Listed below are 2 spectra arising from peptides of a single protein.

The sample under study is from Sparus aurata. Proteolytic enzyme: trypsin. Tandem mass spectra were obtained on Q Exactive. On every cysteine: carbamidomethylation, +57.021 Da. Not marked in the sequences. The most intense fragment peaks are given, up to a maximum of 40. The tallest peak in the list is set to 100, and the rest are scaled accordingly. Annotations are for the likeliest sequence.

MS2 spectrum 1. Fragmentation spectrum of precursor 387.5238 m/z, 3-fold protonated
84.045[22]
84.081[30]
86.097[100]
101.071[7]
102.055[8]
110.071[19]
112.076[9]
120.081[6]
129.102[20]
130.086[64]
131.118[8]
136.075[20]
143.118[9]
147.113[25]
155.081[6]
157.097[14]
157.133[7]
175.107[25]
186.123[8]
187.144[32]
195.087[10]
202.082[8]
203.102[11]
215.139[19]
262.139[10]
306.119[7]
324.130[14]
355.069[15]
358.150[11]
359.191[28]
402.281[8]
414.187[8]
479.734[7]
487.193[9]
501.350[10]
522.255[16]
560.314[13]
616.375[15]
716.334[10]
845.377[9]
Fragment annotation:
  147.113 y1 +K
  262.139 y2 +D
  359.191 y3 +P
  522.255 y4 +Y
  716.334 y6 +GH
  845.377 y7 +E
  479.734 y8++ +L
  203.102 b2 +TT
  129.102 y1-H2O
  130.086 y1-NH3
  414.187 y7-H2O++
  175.107 a2
  187.144 internal-TL-CO
  195.087 internal-GH
  215.139 internal-TL
  306.119 internal-EGH-H2O
  324.130 internal-EGH
  358.150 internal-GHY
  487.193 internal-EGHY
  84.045 immonium E-H2O
  84.081 immonium K-NH3
  86.097 immonium L/I
  102.055 immonium E
  110.071 immonium H
  136.075 immonium Y
Top candidate: TTLEGHYPDK
Est. probability: 0.99
Runners-up: -

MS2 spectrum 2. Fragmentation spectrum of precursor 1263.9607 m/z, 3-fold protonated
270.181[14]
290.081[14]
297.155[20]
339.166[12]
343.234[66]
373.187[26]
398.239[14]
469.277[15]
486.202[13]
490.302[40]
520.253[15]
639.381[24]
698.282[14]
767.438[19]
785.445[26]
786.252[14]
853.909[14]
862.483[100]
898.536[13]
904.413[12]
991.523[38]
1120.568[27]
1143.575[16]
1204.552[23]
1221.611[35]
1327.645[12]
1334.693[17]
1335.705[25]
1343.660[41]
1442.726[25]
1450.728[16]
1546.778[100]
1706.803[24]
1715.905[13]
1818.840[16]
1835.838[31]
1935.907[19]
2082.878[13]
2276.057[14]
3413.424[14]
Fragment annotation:
  343.234 y3 +PVK
  490.302 y4 +F
  862.483 y7 +PFQ
  991.523 y8 +E
  1120.568 y9 +E
  1221.611 y10 +T
  1334.693 y11 +L
  1546.778 y13 +PD
  1706.803 y14 +C
  853.909 y14++
  1835.838 y15 +E
  270.181 b3 +GVL
  398.239 b4 +Q
  469.277 b5 +A
  639.381 b7 +GL
  767.438 b8 +Q
  1143.575 b11 +DNF
  1343.660 b13 +AE
  1442.726 b14 +V
  1818.840 y15-NH3
  290.081 internal-EC
  373.187 internal-PFQ
  486.202 internal-VECP
  520.253 internal-PFQF
  1335.705 y11 M+1
Top candidate: GVLQAGLQDNFAEVQVSVVECPDLTEEPFQFPVK
Est. probability: 0.99
Runners-up: -

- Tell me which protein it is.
  Chromosome 11 open reading frame 54 (C11orf54, A0A671U1P1).

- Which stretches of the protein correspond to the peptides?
  GVLQAGLQDNFAEVQVSVVECPDLTEEPFQFPVK (22-55), TTLEGHYPDK (194-203).

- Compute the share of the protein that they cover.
  They account for 44 of the protein's 319 residues (14%).